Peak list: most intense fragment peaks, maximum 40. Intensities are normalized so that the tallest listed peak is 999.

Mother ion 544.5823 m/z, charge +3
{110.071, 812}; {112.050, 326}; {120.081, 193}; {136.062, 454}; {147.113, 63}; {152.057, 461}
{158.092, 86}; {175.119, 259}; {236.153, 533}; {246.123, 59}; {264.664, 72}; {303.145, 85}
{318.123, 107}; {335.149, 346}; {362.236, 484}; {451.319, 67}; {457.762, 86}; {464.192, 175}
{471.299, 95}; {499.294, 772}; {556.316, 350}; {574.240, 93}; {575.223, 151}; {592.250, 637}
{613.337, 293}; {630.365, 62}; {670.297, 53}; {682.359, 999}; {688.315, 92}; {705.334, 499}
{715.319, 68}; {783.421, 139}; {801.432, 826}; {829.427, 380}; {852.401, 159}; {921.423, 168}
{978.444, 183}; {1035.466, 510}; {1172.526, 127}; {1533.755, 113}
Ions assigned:
  175.119 y1
  335.149 y2
  464.192 y3
  592.250 y4
  705.334 y5
  852.401 y6
  362.236 b1
  499.294 b2
  556.316 b3
  613.337 b4
  158.092 y1-NH3
  318.123 y2-NH3
  574.240 y4-H2O
  575.223 y4-NH3
  921.423 y7-H3PO4
  978.444 y8-H3PO4
  1035.466 y9-H3PO4
  1172.526 y10-H3PO4
  682.359 b5-H3PO4
  829.427 b6-H3PO4
  471.299 a2
  110.071 imm H
  120.081 imm F
Likeliest peptide: [TMTpro]-GHGGS[Phospho]FIQEC[Carbamidomethyl]R
Assignment confidence: confident, 99%
Mods: a TMTpro tag on the N-terminus, phosphorylation on S5 and carbamidomethylation on C10
Molecular formula: C59[13C]7H104N19[15N]2O23PS
Calculated monoisotopic mass: 1630.7248 Da
Explained intensity: 69%
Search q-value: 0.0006
Measured neutral mass: 1630.725 Da

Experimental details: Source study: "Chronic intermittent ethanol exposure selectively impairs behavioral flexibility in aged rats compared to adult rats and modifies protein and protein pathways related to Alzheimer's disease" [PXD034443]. Source organism: Rattus norvegicus. Experimental condition: material: hippocampus; time: young adult (8 weeks old at start); extract: phosphopeptide enrichment; tmt mix: ethanol gavage and water gavage rats; fraction: 10. The protein sample was treated with trypsin for digestion. Instrument = Q Exactive HF.